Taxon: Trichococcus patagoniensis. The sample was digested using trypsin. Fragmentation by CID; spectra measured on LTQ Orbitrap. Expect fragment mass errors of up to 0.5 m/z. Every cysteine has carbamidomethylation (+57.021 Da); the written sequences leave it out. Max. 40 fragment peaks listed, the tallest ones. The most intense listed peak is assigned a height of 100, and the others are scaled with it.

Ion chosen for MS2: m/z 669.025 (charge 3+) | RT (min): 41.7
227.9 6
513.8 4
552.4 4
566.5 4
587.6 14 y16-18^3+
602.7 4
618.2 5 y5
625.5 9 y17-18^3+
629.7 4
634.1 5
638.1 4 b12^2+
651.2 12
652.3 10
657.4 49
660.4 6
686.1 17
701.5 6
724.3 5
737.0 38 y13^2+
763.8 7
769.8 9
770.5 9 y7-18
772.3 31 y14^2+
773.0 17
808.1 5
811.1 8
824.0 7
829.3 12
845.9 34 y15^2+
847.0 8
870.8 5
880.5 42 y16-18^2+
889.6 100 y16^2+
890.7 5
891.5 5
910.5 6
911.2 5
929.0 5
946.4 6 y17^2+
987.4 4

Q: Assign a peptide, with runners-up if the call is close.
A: LNSFATNEALRGLENSLR (firm, 99%)

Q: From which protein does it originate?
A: LacI family transcriptional regulator (C8U37_11047, A0A2T5IJX3), residues 88 to 105.

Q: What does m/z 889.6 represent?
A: You are looking at y16^2+ at m/z 889.6, which corresponds to the last 16 residues (SFATNEALRGLENSLR), charge 2+.